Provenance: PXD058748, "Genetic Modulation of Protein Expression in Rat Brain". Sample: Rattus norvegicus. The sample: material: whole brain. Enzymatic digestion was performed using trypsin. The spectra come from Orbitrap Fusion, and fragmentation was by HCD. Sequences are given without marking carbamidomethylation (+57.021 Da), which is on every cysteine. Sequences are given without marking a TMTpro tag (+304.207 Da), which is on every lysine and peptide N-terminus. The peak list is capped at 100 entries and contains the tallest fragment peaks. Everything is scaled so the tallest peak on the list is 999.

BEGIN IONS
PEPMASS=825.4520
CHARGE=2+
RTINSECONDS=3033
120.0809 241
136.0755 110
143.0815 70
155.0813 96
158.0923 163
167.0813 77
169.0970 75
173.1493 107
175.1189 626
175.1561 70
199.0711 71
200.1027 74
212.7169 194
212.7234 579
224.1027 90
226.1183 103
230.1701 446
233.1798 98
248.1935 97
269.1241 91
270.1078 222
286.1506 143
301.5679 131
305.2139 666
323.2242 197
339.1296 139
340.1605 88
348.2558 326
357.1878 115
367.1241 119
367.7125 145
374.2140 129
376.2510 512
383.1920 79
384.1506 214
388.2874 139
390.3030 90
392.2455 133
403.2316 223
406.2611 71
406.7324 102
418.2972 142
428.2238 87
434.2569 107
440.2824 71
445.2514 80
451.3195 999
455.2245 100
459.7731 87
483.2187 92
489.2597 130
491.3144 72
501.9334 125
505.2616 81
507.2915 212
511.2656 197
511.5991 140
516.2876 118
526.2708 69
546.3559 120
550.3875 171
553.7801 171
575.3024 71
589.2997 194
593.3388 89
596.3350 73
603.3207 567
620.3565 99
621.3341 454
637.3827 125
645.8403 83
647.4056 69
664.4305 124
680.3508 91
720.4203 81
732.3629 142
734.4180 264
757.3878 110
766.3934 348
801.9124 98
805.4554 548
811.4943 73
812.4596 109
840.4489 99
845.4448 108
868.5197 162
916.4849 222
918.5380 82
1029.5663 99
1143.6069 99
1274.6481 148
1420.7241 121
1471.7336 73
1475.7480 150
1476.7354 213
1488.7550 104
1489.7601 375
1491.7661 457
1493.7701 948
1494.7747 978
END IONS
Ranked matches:
1. AMNLALESAAAQR (0.99)
Calculated mass: 1648.8891 Da
Intensity explained: 31%
Cleavages seen: 11 of 12
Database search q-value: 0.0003
Order taken from the database: A11-Q12
Assigned peaks:
- whole tag, 305.2139
- y(1), 175.1189
- y(6), 603.3207
- b(5), 805.4554
- b(1), 376.2510
- b(3), 621.3341
- a(1), 348.2558
- b(4), 734.4180
- y(9), 916.4849
- b(2), 507.2915
- y(1)-NH3, 158.0923
- y(12), 1274.6481
- y(2)-NH3, 286.1506
- y(7), 732.3629
- y(3), 374.2140
- y(5), 516.2876
- y(3)-NH3, 357.1878
- y(8), 845.4448
- y(11), 1143.6069
- y(10), 1029.5663
- a(3), 593.3388
- y(4)-NH3, 428.2238
- b(6), 918.5380
- y(4), 445.2514